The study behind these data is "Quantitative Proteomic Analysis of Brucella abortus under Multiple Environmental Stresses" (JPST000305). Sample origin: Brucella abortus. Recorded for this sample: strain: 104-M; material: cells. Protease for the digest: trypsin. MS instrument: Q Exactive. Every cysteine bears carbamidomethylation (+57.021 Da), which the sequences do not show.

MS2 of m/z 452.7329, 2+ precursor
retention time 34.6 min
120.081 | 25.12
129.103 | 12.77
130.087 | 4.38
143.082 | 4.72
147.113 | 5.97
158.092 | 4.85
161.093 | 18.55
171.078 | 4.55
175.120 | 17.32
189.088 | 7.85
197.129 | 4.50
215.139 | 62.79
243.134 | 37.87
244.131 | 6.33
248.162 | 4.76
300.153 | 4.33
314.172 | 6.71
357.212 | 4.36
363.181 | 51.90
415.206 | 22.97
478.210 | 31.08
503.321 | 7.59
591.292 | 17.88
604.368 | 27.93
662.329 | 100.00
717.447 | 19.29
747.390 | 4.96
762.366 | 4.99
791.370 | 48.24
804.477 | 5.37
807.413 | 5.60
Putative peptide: IEAIDMGR (confidence 99%)
Modified residues: none
Backbone bonds with an ion: 6 of 7
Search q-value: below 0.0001
Precursor neutral mass: 903.451 Da
Residues the ladder does not order: M6-G7
Peak labels: [(158.092, "y1-NH3"), (175.120, "y1"), (215.139, "a2"), (243.134, "b2"), (300.153, "int AID"), (314.172, "b3"), (363.181, "y3"), (478.210, "y4"), (591.292, "y5"), (662.329, "y6"), (791.370, "y7")]